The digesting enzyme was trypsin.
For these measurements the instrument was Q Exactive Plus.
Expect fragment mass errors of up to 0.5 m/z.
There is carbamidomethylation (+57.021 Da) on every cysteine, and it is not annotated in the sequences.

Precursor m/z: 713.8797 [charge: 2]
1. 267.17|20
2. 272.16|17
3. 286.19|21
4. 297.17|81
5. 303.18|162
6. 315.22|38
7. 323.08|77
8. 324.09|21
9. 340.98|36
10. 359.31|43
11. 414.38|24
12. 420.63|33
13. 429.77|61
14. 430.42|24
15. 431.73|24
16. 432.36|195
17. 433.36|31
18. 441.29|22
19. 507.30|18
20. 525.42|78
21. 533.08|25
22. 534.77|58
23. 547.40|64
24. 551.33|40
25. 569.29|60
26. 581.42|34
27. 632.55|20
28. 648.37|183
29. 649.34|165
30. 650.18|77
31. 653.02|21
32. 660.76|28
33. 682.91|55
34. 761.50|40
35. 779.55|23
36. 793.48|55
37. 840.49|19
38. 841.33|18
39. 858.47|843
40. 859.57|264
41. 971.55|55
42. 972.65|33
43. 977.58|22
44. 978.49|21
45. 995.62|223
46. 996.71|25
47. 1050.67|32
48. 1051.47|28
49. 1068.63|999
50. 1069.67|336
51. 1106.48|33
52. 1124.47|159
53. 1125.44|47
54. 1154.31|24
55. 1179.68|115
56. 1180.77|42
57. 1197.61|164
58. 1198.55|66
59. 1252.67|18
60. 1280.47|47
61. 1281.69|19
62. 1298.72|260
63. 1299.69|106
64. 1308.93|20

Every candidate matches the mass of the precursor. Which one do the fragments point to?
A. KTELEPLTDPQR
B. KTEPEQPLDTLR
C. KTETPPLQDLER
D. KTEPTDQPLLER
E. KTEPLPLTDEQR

Selected: E, KTEPLPLTDEQR. Per candidate, the matched b and y ions number 9 for A, 8 for B, 8 for C, 8 for D and 19 for E.

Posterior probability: 99%
Peak assignments:
  1068.63 y9
  858.47 y7
  1069.67 y9 iso1
  859.57 y7 iso1
  1298.72 y11
  995.62 b9
  432.36 y3
  648.37 y5
  1197.61 y10
  303.18 y2
  1124.47 b10
  1179.68 y10-18
  1299.69 y11 iso1
  1198.55 y10 iso1
  547.40 y4
  429.77 y7^2
  569.29 b5
  971.55 y8
  1125.44 b10 iso1
  359.31 b3
  1180.77 y10-18 iso1
  551.33 b5-18
  972.65 y8 iso1
  1050.67 y9-18
  433.36 y3 iso1
  996.71 b9 iso1
  779.55 b7
  977.58 b9-18
  286.19 y2-17
  840.49 y7-18
  1252.67 b11